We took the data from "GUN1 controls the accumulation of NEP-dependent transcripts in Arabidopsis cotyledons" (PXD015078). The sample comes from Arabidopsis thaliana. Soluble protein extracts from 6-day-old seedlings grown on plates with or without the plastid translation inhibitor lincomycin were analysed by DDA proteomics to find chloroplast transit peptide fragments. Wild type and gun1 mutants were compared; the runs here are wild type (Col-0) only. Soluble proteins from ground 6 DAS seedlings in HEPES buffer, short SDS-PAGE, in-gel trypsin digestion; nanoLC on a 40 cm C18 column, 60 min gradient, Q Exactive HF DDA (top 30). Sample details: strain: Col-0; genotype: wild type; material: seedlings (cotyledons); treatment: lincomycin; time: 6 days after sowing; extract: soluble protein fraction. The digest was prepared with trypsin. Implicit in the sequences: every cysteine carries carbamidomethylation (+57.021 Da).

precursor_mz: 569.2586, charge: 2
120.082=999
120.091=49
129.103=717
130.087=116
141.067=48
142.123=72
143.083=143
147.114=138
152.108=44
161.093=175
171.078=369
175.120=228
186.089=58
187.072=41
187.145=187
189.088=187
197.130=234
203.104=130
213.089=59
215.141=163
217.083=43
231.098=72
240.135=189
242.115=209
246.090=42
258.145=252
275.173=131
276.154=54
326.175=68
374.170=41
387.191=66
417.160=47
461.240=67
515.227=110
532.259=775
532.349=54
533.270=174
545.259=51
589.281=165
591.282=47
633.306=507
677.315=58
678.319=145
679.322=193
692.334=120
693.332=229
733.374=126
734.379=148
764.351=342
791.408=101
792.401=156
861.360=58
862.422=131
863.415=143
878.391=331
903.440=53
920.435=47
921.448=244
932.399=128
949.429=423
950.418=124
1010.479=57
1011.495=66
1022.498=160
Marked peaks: y(1)+ (175.120); y(4)+ (532.259); y(5)+ (633.306); y(6)+ (764.351); y(7)+ (878.391); y(8)+ (949.429); b(2)+ (189.088); b(4)+ (374.170); y(4)-NH3+ (515.227); y(7)-NH3+ (861.360); y(8)-NH3+ (932.399); b(2)-H2O+ (171.078); b(3)-H2O+ (242.115); a(2)+ (161.093)
Peptide call: STANMTPMER
Certainty: 99%
Modified residues: none | Chemical formula: C44H76N14O17S2 | Explained intensity: 36% | Backbone bonds with an ion: 6 of 9 | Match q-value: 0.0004 | Observed mass: 1136.503 Da | Order not fixed by the main ion series: S1-T2, P7-E9